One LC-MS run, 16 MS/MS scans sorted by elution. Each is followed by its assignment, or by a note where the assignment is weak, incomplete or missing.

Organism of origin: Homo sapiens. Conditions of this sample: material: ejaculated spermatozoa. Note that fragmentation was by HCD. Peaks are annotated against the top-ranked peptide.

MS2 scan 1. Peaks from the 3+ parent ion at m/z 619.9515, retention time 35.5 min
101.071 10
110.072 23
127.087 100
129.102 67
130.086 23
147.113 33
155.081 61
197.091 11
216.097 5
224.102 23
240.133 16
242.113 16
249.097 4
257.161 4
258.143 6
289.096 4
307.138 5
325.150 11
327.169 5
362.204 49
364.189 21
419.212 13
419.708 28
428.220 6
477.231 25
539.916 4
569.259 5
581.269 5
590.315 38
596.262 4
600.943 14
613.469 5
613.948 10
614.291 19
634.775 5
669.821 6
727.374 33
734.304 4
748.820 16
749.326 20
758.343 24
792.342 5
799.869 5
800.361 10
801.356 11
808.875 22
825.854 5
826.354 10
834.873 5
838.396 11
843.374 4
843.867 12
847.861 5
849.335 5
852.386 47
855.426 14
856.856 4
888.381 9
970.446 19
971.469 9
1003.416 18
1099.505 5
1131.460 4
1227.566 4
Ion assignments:
y1	147.113
y3	362.204
y4	477.231
y5	590.315
y6	727.374
y6++	364.189
y7	855.426
y7++	428.220
y8	970.446
y9	1099.505
y10++	614.291
y12++	758.343
y13++	808.875
y14++	852.386
y15+++	600.943
b2	155.081
b3	242.113
b8	888.381
b9	1003.416
b10	1131.460
b11++	634.775
b13++	748.820
b14++	792.342
y1-H2O	129.102
y1-NH3	130.086
y2-H2O	257.161
y2-NH3	258.143
y7-NH3	838.396
y7-H2O++	419.212
y7-NH3++	419.708
y11-NH3++	669.821
y13-H2O++	799.869
y13-NH3++	800.361
y14-H2O++	843.374
y14-NH3++	843.867
b3-H2O	224.102
b4-H2O	325.150
b15-NH3++	847.861
a2	127.087
p-H2O+++	613.948
SQ internal	216.097
C[Carbamidomethyl]Q internal	289.096
imm(Q)	101.071
imm(H)	110.072
b13++ 13C	749.326
Leading candidate: GPSTC[Carbamidomethyl]QKEN[Deamidated]QHLDSQK (99%)
Chemical formula: C74H120N24O30S; Explained intensity: 88%; Protein: A-kinase anchor protein 4 (AKAP4, Q5JQC9); Location: 608-623; Neutral mass: 1856.833 Da

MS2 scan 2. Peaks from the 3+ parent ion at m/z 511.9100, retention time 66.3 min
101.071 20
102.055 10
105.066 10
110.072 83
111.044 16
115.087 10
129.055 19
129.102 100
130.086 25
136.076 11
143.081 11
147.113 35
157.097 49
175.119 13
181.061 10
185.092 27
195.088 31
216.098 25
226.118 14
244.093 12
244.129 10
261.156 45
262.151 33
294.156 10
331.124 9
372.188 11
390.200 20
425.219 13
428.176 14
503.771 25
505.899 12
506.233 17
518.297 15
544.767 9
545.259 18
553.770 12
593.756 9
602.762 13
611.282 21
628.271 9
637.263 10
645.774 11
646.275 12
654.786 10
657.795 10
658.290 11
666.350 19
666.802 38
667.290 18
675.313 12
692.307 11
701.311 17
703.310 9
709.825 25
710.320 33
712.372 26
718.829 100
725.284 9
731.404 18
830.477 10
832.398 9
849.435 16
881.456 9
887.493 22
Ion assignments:
y1	147.113
y2	261.156
y3	390.200
y4	518.297
y6	712.372
y7	849.435
y7++	425.219
y9++	553.770
y10++	611.282
y11++	675.313
y12++	718.829
b2	185.092
b4	428.176
y1-H2O	129.102
y1-NH3	130.086
y2-NH3	244.129
y3-H2O	372.188
y7-NH3	832.398
y9-H2O++	544.767
y9-NH3++	545.259
y11-NH3++	666.802
y12-H2O++	709.825
y12-NH3++	710.320
b11-H2O++	628.271
a2	157.097
p-H2O+++	505.899
p-NH3+++	506.233
HG internal	195.088
SQ internal	216.098
QD internal	244.093
SQD internal	331.124
imm(Q)	101.071
imm(E)	102.055
imm(H)	110.072
Leading candidate: PSQDQEHGHKENK (90%)
Chemical formula: C62H96N22O24; Explained intensity: 69%; Protein: Semenogelin-2 (SEMG2, Q02383); Location: 453-465; Neutral mass: 1532.708 Da

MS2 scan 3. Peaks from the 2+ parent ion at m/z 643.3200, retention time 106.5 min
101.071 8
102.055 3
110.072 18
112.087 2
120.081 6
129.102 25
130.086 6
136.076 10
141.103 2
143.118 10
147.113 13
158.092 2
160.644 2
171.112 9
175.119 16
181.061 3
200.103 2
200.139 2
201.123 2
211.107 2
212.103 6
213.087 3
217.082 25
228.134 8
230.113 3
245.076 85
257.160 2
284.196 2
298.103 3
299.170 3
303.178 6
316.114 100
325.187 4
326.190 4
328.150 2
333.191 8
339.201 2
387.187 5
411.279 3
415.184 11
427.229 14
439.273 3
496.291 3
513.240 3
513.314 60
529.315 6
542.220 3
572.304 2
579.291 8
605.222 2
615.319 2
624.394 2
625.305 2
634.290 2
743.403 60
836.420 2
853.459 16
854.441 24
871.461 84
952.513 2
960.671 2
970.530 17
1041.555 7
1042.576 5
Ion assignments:
y1	175.119
y2	303.178
y4	513.314
y6	743.403
y7	871.461
y8	970.530
b2	245.076
b3	316.114
b4	415.184
y1-NH3	158.092
y4-NH3	496.291
y7-H2O	853.459
y7-NH3	854.441
y7-H2O++	427.229
y8-H2O	952.513
b3-H2O	298.103
a2	217.082
a4	387.187
AV-CO internal	143.118
AV internal	171.112
VQ-CO internal	200.139
QT-H2O internal	212.103
VQ internal	228.134
QT internal	230.113
AVQ internal	299.170
TEP internal	328.150
PIQ internal	339.201
imm(Q)	101.071
imm(E)	102.055
imm(R-NH3)	112.087
Leading candidate: DEAVQTEPIQR (99%)
Chemical formula: C53H88N16O21; Explained intensity: 78%; Neutral mass: 1284.625 Da

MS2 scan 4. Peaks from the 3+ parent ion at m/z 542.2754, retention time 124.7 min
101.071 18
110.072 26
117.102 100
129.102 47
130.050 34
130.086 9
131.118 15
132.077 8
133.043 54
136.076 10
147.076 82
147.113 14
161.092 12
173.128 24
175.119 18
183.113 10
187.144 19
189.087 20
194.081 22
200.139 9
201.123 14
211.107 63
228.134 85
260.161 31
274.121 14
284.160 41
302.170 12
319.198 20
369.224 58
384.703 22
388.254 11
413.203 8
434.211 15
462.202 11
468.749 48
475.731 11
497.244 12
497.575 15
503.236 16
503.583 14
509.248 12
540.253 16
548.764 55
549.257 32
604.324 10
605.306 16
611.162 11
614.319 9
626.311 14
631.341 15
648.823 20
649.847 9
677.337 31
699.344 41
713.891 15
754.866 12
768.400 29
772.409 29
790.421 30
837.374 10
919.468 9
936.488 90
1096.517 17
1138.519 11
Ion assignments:
y1	147.076
y2	260.161
y3	388.254
y5	631.341
y6	768.400
y6++	384.703
y8	936.488
y8++	468.749
y9	1096.517
y9++	548.764
y10++	605.306
y11++	648.823
y12++	699.344
y13+++	509.248
b2	228.134
y1-NH3	130.050
y5-NH3	614.319
y8-NH3	919.468
y9-NH3++	540.253
y13-NH3++	754.866
b2-NH3	211.107
a2	200.139
TS-CO internal	161.092
SL-CO internal	173.128
SL-H2O internal	183.113
TS internal	189.087
SL internal	201.123
LC[Carbamidomethyl] internal	274.121
TSL-H2O internal	284.160
TSL internal	302.170
PAHQ internal	434.211
TSLC[Carbamidomethyl] internal	462.202
PAHQDK internal	677.337
imm(Q)	101.071
imm(H)	110.072
imm(C(cam))	133.043
Leading candidate: VQTSLC[Carbamidomethyl]PAHQDKLQ (99%)
Chemical formula: C68H113N21O23S; Explained intensity: 64%; Protein: Semenogelin-1 (SEMG1, P04279); Location: 234-247; Neutral mass: 1623.804 Da

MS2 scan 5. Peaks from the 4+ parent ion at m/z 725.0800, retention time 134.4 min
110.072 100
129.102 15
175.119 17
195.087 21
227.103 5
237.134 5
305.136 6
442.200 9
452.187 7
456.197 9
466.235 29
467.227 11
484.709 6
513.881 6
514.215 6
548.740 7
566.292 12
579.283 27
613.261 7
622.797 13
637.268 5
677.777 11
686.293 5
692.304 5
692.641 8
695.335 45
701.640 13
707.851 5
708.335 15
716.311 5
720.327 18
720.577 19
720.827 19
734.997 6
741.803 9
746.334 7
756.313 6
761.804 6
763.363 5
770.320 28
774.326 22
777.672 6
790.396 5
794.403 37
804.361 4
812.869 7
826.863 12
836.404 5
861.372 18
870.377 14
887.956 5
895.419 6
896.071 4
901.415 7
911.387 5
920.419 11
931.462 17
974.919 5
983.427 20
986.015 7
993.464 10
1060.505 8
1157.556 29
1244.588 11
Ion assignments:
y1	175.119
y3	467.227
y4	566.292
y5	695.335
y6	794.403
y7	931.462
y7++	466.235
y8	1060.505
y9	1157.556
y9++	579.283
y10	1244.588
y10++	622.797
y12++	707.851
y14++	836.404
y17++	993.464
y18+++	708.335
y23+++	901.415
y24+++	920.419
b2	195.087
b4	452.187
b6	637.268
b7	774.326
b8	911.387
b8++	456.197
b9++	484.709
b10++	548.740
b11++	613.261
b12++	677.777
b13++	741.803
b14++	770.320
b14+++	513.881
b15++	826.863
b16++	870.377
b18++	983.427
b19+++	701.640
b21+++	777.672
y13-NH3++	763.363
b3-H2O	305.136
b7-H2O	756.313
b14-NH3++	761.804
b16-H2O++	861.372
b18-NH3++	974.919
a7	746.334
p-H2O++++	720.327
p-NH3++++	720.577
PE internal	227.103
HV internal	237.134
imm(H)	110.072
b14+++ 13C	514.215
p-NH3++++ 13C	720.827
Leading candidate: HGQEQGHHGQEEQGLSPEHVEVYER isolated at M+1 (90%)
Chemical formula: C121H178N40O44; Explained intensity: 89%; Protein: Protamine-2 (PRM2, P04554); Location: 22-46; Neutral mass: 2896.291 Da (M+1 peak)

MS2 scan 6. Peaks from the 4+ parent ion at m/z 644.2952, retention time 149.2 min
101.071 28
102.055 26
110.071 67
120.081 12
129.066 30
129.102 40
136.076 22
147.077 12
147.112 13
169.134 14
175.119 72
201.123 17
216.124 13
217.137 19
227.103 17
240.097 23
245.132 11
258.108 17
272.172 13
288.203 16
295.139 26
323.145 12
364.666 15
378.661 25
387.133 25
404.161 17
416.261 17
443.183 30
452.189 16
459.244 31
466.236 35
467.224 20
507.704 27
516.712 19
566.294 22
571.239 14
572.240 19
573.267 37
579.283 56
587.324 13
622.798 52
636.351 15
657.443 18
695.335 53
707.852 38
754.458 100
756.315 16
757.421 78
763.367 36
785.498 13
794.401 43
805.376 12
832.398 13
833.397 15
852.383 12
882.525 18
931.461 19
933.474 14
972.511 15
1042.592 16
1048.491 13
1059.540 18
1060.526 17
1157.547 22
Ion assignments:
y1	175.119
y3	467.224
y4	566.294
y5	695.335
y6	794.401
y7	931.461
y7++	466.236
y9	1157.547
y9++	579.283
y10++	622.798
y12++	707.852
b2	258.108
b4	452.189
b9++	516.712
y13-NH3++	763.367
b2-H2O	240.097
b5-H2O	571.239
b7-H2O	756.315
b7-H2O++	378.661
b8-H2O++	443.183
b9-H2O++	507.704
a1	102.055
LS internal	201.123
PE internal	227.103
QGH internal	323.145
imm(Q)	101.071
imm(H)	110.071
imm(Y)	136.076
Leading candidate: EQGHHGQEEQGLSPEHVEVYER (99%)
Chemical formula: C108H160N34O40; Explained intensity: 52%; Protein: Protamine-2 (PRM2, P04554); Location: 25-46; Neutral mass: 2573.152 Da

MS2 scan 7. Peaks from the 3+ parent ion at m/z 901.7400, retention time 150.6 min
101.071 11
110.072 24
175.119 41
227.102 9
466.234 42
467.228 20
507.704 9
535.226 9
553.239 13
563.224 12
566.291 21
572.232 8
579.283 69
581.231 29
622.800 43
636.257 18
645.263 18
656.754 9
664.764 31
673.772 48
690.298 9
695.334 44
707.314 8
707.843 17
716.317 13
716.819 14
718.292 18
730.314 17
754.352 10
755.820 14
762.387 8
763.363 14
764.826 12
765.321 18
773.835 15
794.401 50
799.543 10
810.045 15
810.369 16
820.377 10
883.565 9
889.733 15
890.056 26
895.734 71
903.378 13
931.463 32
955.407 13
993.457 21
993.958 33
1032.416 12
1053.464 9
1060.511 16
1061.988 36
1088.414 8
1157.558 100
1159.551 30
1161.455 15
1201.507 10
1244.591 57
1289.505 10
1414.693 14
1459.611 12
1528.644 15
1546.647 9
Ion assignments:
y1	175.119
y3	467.228
y4	566.291
y5	695.334
y6	794.401
y7	931.463
y7++	466.234
y8	1060.511
y9	1157.558
y9++	579.283
y10	1244.591
y10++	622.800
y12	1414.693
y12++	707.843
y17++	993.457
y18++	1061.988
b5	581.231
b6	718.292
b8	903.378
b9	1032.416
b10	1161.455
b11	1289.505
b11++	645.263
b12++	673.772
b13	1459.611
b13++	730.314
b14	1546.647
b14++	773.835
b17++	955.407
y13-NH3++	763.363
y18-NH3++	1053.464
b5-H2O	563.224
b9-H2O++	507.704
b10-H2O++	572.232
b11-H2O++	636.257
b12-H2O++	664.764
b14-H2O	1528.644
b14-H2O++	764.826
b14-NH3++	765.321
a5	553.239
a6	690.298
p-H2O+++	895.734
PE internal	227.102
imm(Q)	101.071
imm(H)	110.072
y17++ 13C	993.958
Leading candidate: Q[Deamidated]EQGHHGQEEQGLSPEHVEVYER (98%)
Chemical formula: C113H167N35O43; Explained intensity: 83%; Protein: Protamine-2 (PRM2, P04554); Location: 24-46; Neutral mass: 2702.198 Da

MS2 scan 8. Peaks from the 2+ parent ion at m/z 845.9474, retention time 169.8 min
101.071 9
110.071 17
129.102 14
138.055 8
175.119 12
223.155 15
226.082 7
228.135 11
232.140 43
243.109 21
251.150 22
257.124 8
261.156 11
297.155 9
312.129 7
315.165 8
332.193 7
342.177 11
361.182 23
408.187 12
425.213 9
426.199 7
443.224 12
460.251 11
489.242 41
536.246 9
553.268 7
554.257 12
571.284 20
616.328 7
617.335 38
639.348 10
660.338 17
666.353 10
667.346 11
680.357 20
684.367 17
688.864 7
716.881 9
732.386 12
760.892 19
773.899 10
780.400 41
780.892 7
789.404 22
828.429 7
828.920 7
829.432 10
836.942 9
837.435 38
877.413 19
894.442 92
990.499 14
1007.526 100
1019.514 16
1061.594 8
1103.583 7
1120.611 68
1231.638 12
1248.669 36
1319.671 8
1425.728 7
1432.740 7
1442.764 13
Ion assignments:
y1	175.119
y2	232.140
y3	361.182
y4	489.242
y5	617.335
y6	780.400
y7	894.442
y8	1007.526
y9	1120.611
y10	1248.669
y11++	688.864
y12++	732.386
y13++	760.892
y14++	789.404
b3	228.135
b4	315.165
b5	443.224
b6	571.284
b7	684.367
y7-NH3	877.413
y8-NH3	990.499
y9-NH3	1103.583
y10-NH3	1231.638
y10-NH3++	616.328
y11-NH3++	680.357
y14-NH3++	780.892
b4-H2O	297.155
b5-H2O	425.213
b5-NH3	426.199
b6-H2O	553.268
b6-NH3	554.257
b7-H2O	666.353
b7-NH3	667.346
p-H2O++	836.942
p-NH3++	837.435
QQ internal	257.124
imm(Q)	101.071
Leading candidate: LGGSQQLLNYKQEGR (99%)
Chemical formula: C72H119N23O24; Explained intensity: 73%; Protein: Semenogelin-2 (SEMG2, Q02383); Location: 100-114; Neutral mass: 1689.880 Da

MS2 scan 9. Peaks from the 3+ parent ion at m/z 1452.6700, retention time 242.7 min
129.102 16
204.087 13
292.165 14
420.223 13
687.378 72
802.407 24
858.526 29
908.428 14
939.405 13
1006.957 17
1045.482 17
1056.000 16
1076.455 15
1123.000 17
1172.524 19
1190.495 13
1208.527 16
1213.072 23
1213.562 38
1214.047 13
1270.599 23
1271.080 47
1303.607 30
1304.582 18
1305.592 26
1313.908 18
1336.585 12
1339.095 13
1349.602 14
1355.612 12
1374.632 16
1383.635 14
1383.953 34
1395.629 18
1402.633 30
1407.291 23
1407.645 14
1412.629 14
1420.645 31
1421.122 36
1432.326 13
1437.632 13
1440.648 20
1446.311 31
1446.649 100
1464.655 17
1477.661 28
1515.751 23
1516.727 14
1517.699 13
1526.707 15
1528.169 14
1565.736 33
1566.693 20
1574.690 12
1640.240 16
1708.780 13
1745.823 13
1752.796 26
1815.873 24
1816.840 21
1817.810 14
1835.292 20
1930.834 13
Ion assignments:
y6	687.378
y7	802.407
y9	1045.482
y12	1464.655
y13	1565.736
y15	1815.873
y15++	908.428
y19++	1123.000
y20++	1172.524
y22++	1305.592
y24++	1420.645
y26++	1526.707
y29++	1708.780
y31++	1816.840
b2	292.165
b3	420.223
b8	939.405
b9	1076.455
b10	1190.495
b11	1303.607
b12	1402.633
b13	1515.751
b15	1745.823
b18++	1056.000
b21++	1213.072
b22++	1270.599
b23++	1339.095
b24++	1395.629
y26-H2O++	1517.699
p-H2O+++	1446.311
p-NH3+++	1446.649
Leading candidate: YKQESSESHNIVITEHEVAQDDHLTQQYNEDRNPIST isolated at M+1 (70%); YKQESSESHNIVITEHEVAQDDHLTQ[Deamidated]QYNEDRNPIST (10%); YKQESSESHN[Deamidated]IVITEHEVAQDDHLTQQYNEDRNPIST (5%); something else (15%)
Protein: Semenogelin-2 (SEMG2, Q02383); Location: 546-582; Neutral mass: 4354.988 Da (M+1 peak)

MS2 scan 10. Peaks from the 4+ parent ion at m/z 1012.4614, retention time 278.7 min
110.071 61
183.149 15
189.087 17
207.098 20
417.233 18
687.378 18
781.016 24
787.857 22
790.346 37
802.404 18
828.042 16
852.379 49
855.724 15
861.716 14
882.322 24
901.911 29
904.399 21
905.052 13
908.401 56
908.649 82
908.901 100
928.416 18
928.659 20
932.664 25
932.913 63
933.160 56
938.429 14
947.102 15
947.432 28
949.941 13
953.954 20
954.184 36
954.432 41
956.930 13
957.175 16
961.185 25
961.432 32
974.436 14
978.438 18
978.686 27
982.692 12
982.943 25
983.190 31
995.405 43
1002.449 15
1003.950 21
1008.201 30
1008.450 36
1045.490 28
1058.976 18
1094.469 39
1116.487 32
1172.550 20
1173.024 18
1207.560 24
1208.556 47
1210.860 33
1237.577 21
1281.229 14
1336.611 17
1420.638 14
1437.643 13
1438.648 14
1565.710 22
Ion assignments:
y2	207.098
y4	417.233
y6	687.378
y7	802.404
y9	1045.490
y10	1208.556
y11	1336.611
y13	1565.710
y20++	1172.550
y24++	1420.638
y24+++	947.432
b8	882.322
b9	995.405
b10	1094.469
b11	1207.560
b13	1437.643
b14++	787.857
b15++	852.379
b16++	901.911
b19++	1058.976
b20++	1116.487
b21+++	790.346
b22+++	828.042
b23+++	861.716
b25+++	947.102
b31+++	1210.860
y2-H2O	189.087
p-NH3++++	1008.201
imm(H)	110.071
p-NH3++++ 13C	1008.450
b13 13C	1438.648
Leading candidate: [Gln->pyro-Glu]-QESSESHNIVITEHEVAQDDHLTQQYNEDRNPIST (99%)
Chemical formula: C168H256N50O67; Explained intensity: 47%; Protein: Semenogelin-2 (SEMG2, Q02383); Location: 548-582; Neutral mass: 4045.816 Da

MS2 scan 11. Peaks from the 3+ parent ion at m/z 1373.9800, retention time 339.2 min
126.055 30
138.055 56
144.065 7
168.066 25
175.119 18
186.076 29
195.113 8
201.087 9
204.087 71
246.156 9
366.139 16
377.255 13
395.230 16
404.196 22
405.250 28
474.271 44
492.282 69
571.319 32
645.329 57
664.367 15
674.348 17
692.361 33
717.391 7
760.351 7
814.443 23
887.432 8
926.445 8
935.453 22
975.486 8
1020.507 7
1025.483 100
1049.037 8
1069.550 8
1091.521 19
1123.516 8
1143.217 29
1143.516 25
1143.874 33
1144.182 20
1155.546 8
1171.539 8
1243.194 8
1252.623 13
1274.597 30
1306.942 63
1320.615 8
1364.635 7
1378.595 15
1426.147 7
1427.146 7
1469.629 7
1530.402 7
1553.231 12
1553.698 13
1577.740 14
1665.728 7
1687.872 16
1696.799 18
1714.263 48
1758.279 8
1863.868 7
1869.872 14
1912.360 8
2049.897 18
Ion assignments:
y1	175.119
y2	246.156
y6	645.329
y7	760.351
y9	1020.507
y14	1577.740
y18++	1025.483
y28++	1553.231
y31++	1714.263
y35+++	1274.597
b2	201.087
b7	692.361
b7-H2O	674.348
b13-NH3	1252.623
b35-H2O++	1863.868
a7	664.367
PPLS internal	395.230
PPPL internal	405.250
PPPLS internal	492.282
Leading candidate: EAPPPLSPPQPASPAEEDKMPPYDEQTQAFIDAAQEAR isolated at M+1 (75%); EAPPPLSPPQPASPAEEDKMPPYDEQTQ[Deamidated]AFIDAAQEAR (10%); EAPPPLSPPQPASPAEEDKMPPYDEQ[Deamidated]TQAFIDAAQEAR (5%); something else (10%)
Protein: Glucosidase 2 subunit beta (PRKCSH, P14314); Location: 337-374; Neutral mass: 4118.918 Da (M+1 peak)

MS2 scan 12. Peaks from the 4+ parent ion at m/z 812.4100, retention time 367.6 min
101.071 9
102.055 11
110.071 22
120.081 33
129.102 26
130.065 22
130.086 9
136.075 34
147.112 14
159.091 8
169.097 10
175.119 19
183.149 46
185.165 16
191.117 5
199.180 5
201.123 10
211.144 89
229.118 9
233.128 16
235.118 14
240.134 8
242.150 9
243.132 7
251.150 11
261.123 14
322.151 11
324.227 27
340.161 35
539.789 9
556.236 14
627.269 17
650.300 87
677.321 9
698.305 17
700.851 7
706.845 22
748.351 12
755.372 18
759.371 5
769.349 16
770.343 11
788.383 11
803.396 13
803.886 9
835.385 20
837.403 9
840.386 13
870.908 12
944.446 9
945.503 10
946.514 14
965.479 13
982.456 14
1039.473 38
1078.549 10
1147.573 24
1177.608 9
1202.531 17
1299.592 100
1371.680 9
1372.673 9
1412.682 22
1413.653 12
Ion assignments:
y1	175.119
y5	677.321
y6	748.351
y7	835.385
y8	982.456
y9	1039.473
y10	1202.531
y11	1299.592
y11++	650.300
y12	1412.682
y12++	706.845
y13++	755.372
b3	340.161
y14-NH3++	803.396
y17-NH3++	965.479
b3-H2O	322.151
b16-H2O++	803.886
a1	101.071
AP internal	169.097
LP-CO internal	183.149
TV internal	201.123
LP internal	211.144
PY-CO internal	233.128
PY internal	261.123
LPL internal	324.227
imm(F)	120.081
imm(Y)	136.075
imm(W)	159.091
Leading candidate: QPNTVKC[Carbamidomethyl]SGDGVGAPRLPLPYGFSAMQGWR (90%)
Chemical formula: C143H220N42O41S2; Explained intensity: 63%; Protein: Protein phosphatase 1G (PPM1G, O15355); Location: 7-36; Neutral mass: 3245.611 Da

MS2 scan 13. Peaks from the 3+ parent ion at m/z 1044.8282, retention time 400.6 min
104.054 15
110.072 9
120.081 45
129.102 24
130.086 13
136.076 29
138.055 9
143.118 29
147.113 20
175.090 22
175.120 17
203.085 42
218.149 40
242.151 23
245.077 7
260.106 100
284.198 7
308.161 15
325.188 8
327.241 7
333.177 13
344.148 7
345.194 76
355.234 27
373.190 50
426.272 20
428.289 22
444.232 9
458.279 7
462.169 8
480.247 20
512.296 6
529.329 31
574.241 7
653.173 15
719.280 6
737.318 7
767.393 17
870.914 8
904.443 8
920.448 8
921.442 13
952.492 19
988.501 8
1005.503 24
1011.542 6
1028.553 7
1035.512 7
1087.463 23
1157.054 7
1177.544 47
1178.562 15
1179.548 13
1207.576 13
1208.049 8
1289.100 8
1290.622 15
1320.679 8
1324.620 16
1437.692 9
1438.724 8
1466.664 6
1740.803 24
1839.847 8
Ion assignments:
y1	147.113
y2	218.149
y3	333.177
y4	480.247
y7	767.393
y8	904.443
y9	1005.503
y11	1177.544
y12	1290.622
y13	1437.692
y16	1740.803
y16++	870.914
y17	1839.847
y17++	920.448
b2	203.085
b3	260.106
b4	373.190
y1-H2O	129.102
y1-NH3	130.086
a2	175.090
a4	345.194
AGI internal	242.151
ED internal	245.077
GIL internal	284.198
AGIL internal	355.234
imm(M)	104.054
imm(H)	110.072
imm(F)	120.081
imm(Y)	136.076
Leading candidate: MAGILAYTEDEVVSTDFLGDTHSSIFDAK (99%)
Chemical formula: C138H210N32O49S; Explained intensity: 64%; Protein: Glyceraldehyde-3-phosphate dehydrogenase, testis-specific (GAPDHS, O14556); Location: 342-370; Neutral mass: 3131.463 Da

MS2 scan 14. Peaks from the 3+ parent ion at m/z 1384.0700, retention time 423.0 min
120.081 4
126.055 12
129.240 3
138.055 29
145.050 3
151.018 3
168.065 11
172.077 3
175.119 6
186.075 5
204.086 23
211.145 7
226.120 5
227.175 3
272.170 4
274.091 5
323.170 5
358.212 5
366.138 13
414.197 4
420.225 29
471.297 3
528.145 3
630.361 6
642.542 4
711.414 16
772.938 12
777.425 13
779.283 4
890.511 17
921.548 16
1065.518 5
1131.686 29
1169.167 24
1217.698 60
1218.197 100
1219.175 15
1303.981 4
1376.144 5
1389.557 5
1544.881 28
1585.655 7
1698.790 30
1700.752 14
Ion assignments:
y1	175.119
y2	272.170
y6	711.414
y8	921.548
y10	1131.686
y14	1544.881
y14++	772.938
y21++	1169.167
y22++	1217.698
b13-NH3	1389.557
b16-NH3	1698.790
PPQ internal	323.170
PLF internal	358.212
PSTQ internal	414.197
PPPQ internal	420.225
PLFL internal	471.297
PPPQPL internal	630.361
imm(F)	120.081
y22++ 13C	1218.197
Leading candidate: FNGITNTSMSHESPVLPPPQPLFLPSTQPLPLPQTLPR isolated at M+1 (50%); FN[Deamidated]GITNTSMSHESPVLPPPQPLFLPSTQPLPLPQTLPR (10%); something else (40%)
Neutral mass: 4149.188 Da (M+1 peak)

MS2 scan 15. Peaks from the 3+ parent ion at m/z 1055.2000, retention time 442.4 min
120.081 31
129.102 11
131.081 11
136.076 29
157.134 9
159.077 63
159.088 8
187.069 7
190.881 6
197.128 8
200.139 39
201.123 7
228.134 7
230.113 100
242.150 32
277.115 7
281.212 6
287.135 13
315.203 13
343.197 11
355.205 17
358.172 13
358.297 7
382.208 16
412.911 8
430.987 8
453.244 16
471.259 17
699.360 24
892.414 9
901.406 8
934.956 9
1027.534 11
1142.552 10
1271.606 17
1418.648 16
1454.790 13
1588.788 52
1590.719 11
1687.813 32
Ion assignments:
y3	355.205
y6	699.360
y9	1027.534
y10	1142.552
y11	1271.606
y12	1418.648
y14	1588.788
b2	159.077
b3	230.113
b4	343.197
b6	471.259
y1-H2O	129.102
y2-H2O	200.139
y2-NH3	201.123
b5-H2O	382.208
b6-H2O	453.244
a2	131.081
a4	315.203
NL internal	228.134
LQ internal	242.150
imm(F)	120.081
imm(Y)	136.076
Leading candidate: SAAIGALQEASEAYLVGLFEDTNLC[Carbamidomethyl]AIHAK isolated at M+1 (90%)
Chemical formula: C139H220N36O46S; Explained intensity: 75%; Protein: Histone H3.3 (H3-3A, P84243); Location: 87-116; Neutral mass: 3162.578 Da (M+1 peak)

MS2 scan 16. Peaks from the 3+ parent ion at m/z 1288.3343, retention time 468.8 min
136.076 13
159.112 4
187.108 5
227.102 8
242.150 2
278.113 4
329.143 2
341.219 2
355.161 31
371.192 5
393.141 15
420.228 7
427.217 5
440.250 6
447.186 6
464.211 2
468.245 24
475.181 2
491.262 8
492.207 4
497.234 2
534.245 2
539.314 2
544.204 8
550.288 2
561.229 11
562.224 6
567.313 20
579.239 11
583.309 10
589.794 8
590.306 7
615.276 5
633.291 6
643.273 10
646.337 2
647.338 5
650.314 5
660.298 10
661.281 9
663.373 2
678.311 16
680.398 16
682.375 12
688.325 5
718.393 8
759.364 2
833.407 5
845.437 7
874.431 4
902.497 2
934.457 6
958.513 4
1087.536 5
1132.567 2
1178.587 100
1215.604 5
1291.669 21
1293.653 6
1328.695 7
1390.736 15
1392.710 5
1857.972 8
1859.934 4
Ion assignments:
y3	420.228
y4	491.262
y6	718.393
y7	833.407
y8	934.457
y10	1178.587
y10++	589.794
y11	1291.669
y11++	646.337
y12	1390.736
y16	1857.972
b2	187.108
b4	464.211
b5	579.239
b6	678.311
b8	874.431
b4-NH3	447.186
b5-H2O	561.229
b6-H2O	660.298
b6-NH3	661.281
a2	159.112
a6	650.314
PE internal	227.102
QL internal	242.150
YN internal	278.113
NDV internal	329.143
QIV internal	341.219
PEQ internal	355.161
IEQ internal	371.192
YND internal	393.141
PVTE internal	427.217
EQLP internal	468.245
VYND internal	492.207
PEQIV internal	567.313
PVTEGV internal	583.309
PEQIVI internal	680.398
PFTDQV internal	688.325
imm(Y)	136.076
Leading candidate: SVYNDVPVTEGVVYIEQLPEQIVIPFTDQVAC[Carbamidomethyl]LK (90%)
Chemical formula: C176H276N40O55S; Explained intensity: 77%; Protein: Calcium-binding tyrosine phosphorylation-regulated protein (CABYR, O75952); Location: 295-328; Neutral mass: 3861.981 Da